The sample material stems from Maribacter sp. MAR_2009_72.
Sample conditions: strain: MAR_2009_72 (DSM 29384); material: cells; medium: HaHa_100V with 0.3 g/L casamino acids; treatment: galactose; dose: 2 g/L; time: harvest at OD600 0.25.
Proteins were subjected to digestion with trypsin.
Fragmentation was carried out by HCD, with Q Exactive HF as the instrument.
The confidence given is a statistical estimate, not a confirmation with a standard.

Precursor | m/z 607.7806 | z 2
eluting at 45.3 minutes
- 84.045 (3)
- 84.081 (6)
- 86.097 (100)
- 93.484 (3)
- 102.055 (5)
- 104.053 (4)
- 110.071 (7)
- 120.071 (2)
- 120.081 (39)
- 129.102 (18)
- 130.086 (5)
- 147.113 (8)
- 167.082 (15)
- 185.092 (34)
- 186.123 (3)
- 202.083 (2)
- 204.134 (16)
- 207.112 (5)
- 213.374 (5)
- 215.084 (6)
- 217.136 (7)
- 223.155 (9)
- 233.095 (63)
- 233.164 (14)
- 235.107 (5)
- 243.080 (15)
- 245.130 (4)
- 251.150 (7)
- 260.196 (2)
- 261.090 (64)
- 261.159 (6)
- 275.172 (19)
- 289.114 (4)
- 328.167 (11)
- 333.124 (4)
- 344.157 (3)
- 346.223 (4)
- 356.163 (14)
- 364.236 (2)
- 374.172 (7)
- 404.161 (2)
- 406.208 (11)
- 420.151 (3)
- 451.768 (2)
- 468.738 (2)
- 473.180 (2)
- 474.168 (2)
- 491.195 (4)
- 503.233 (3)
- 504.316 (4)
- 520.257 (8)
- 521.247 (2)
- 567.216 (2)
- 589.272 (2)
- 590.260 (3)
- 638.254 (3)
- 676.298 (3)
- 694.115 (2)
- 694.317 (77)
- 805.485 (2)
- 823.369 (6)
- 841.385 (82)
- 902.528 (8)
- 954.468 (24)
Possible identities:
  EMIFSSNMAGK | 99%
PTMs: none
Elemental formula: C51H83N13O17S2
Theoretical neutral mass: 1213.5471 Da
Cleavages seen: 8 of 10
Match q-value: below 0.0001
Order not shown by the fragments: E1-M2
Marked peaks:
- 84.045 (3) "imm(E-H2O)"
- 84.081 (6) "imm(K-NH3)"
- 86.097 (100) "imm(L/I)"
- 93.484 (3) "?"
- 102.055 (5) "a1"
- 104.053 (4) "imm(M)"
- 110.071 (7) "?"
- 120.071 (2) "?"
- 120.081 (39) "imm(F)"
- 129.102 (18) "y1-H2O"
- 130.086 (5) "y1-NH3"
- 147.113 (8) "y1"
- 167.082 (15) "?"
- 185.092 (34) "?"
- 186.123 (3) "y2-H2O"
- 202.083 (2) "internal SN"
- 204.134 (16) "y2"
- 207.112 (5) "internal FS-CO"
- 213.374 (5) "?"
- 215.084 (6) "?"
- 217.136 (7) "internal MI-CO"
- 223.155 (9) "?"
- 233.095 (63) "a2"
- 233.164 (14) "internal IF-CO"
- 235.107 (5) "internal FS"
- 243.080 (15) "b2-H2O"
- 245.130 (4) "internal MI"
- 251.150 (7) "?"
- 260.196 (2) "?"
- 261.090 (64) "b2"
- 261.159 (6) "internal IF"
- 275.172 (19) "y3"
- 289.114 (4) "internal SSN"
- 328.167 (11) "?"
- 333.124 (4) "internal SNM"
- 344.157 (3) "?"
- 346.223 (4) "?"
- 356.163 (14) "b3-H2O"
- 364.236 (2) "?"
- 374.172 (7) "b3"
- 404.161 (2) "internal SNMA"
- 406.208 (11) "y4"
- 420.151 (3) "internal SSNM"
- 451.768 (2) "?"
- 468.738 (2) "y9-H2O++"
- 473.180 (2) "?"
- 474.168 (2) "?"
- 491.195 (4) "?"
- 503.233 (3) "b4-H2O"
- 504.316 (4) "?"
- 520.257 (8) "y5"
- 521.247 (2) "b4"
- 567.216 (2) "?"
- 589.272 (2) "y6-H2O"
- 590.260 (3) "b5-H2O"
- 638.254 (3) "?"
- 676.298 (3) "?"
- 694.115 (2) "?"
- 694.317 (77) "y7"
- 805.485 (2) "?"
- 823.369 (6) "y8-H2O"
- 841.385 (82) "y8"
- 902.528 (8) "?"
- 954.468 (24) "y9"
Looks chimeric with: HIIIATGSKPSTLPFIK, charge 3, m/z 608.36; its peaks: b2 (251.150), y2 (260.196), b3 (364.236), y4 (504.316), y7 (805.485), y8 (902.528)